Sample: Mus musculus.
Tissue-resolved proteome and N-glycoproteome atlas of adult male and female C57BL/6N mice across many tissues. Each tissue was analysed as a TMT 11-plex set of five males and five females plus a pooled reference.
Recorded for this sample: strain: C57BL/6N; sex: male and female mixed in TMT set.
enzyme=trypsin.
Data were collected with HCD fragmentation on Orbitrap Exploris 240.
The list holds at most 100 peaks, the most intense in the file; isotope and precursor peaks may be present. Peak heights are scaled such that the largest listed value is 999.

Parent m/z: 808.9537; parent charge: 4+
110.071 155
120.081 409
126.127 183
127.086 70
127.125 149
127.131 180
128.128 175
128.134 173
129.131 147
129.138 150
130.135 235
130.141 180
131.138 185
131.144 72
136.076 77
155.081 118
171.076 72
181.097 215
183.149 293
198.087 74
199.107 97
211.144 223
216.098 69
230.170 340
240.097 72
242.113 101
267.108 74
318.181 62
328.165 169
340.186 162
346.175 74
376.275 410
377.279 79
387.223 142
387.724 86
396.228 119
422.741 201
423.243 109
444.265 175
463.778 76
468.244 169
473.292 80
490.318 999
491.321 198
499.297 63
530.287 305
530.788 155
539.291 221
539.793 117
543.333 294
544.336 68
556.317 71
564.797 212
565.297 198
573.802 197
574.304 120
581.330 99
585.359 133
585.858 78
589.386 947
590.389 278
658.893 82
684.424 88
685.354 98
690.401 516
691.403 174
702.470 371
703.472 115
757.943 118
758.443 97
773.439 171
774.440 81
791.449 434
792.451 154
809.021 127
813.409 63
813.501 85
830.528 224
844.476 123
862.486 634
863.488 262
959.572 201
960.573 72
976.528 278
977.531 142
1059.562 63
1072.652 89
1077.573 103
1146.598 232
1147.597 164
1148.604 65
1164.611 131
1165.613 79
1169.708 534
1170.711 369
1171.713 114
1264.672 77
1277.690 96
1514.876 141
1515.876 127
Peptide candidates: {"[+229.1629]-VDVFTANTSLSSGPLPTFPLEQLVNK[+229.1629]": 0.99}
Formula: C142[13C]8H240N32[15N]2O44; Monoisotopic mass: 3231.7797 Da; Mass error: +1.9 ppm; Matched intensity: 82%; Bonds covered: 19 of 25; From protein: Villin-1 (Vil1, Q62468); Protein positions: 750-775; Taxon: Mus musculus; Order not shown by the fragments: V1-D2, S11-L15, P16-T17
Interpreted peaks: 376.275 y1; 490.318 y2; 589.386 y3; 702.470 y4; 830.528 y5; 959.572 y6; 1072.652 y7; 1169.708 y8; 585.359 y8(2+); 658.893 y9(2+); 1514.876 y11; 757.943 y11(2+); 444.265 b2; 543.333 b3; 690.401 b4; 791.449 b5; 862.486 b6; 976.528 b7; 1077.573 b8; 1164.611 b9; 1277.690 b10; 473.292 y2-17; 813.501 y5-17; 773.439 b5-18; 844.476 b6-18; 1059.562 b8-18; 1146.598 b9-18; 127.086 int GP-28; 155.081 int GP; 181.097 int PT-18; 183.149 int PL-28; 198.087 int NT-18; 199.107 int PT; 211.144 int PL; 216.098 int NT; 242.113 int SGP; 328.165 int PTF-18; 340.186 int PLE; 346.175 int PTF; 468.244 int PLEQ; 581.330 int PLEQL; 685.354 int PTFPLE; 120.081 immonium F; 230.170 whole tag; 126.127 tag reporter; 127.125 tag reporter; 127.131 tag reporter; 128.128 tag reporter; 128.134 tag reporter; 129.131 tag reporter; 129.138 tag reporter; 130.135 tag reporter; 130.141 tag reporter; 131.138 tag reporter; 131.144 tag reporter; 377.279 y1 M+1; 491.321 y2 M+1; 544.336 b3 M+1; 585.858 y8(2+) M+1; 590.389 y3 M+1; 691.403 b4 M+1; 703.472 y4 M+1; 758.443 y11(2+) M+1; 774.440 b5-18 M+1; 792.451 b5 M+1; 863.488 b6 M+1; 960.573 y6 M+1; 977.531 b7 M+1; 1147.597 b9-18 M+1; 1148.604 b9-18 M+2; 1165.613 b9 M+1; 1170.711 y8 M+1; 1171.713 y8 M+2; 1515.876 y11 M+1